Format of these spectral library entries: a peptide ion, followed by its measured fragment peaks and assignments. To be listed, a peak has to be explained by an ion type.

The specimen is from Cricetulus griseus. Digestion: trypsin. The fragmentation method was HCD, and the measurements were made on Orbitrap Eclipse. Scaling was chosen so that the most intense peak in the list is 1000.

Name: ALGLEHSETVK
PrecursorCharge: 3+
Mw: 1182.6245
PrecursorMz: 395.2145
mz_array: [829.40, 700.36, 563.30, 556.80, 500.26, 491.25, 471.75, 415.20, 406.20, 350.69, 185.13, 157.13, 147.11, 130.09, 129.10]
intensity_array: [154, 177, 160, 129, 733, 123, 74, 111, 113, 171, 135, 1000, 438, 254, 393]
ion: ["y7+", "y6+", "y5+", "y10++", "y9++", "y9-H2O++", "y8++", "y7++", "y7-H2O++", "y6++", "b2+", "a2+", "y1+", "y1-NH3+", "y1-H2O+"]
Conf.: 99%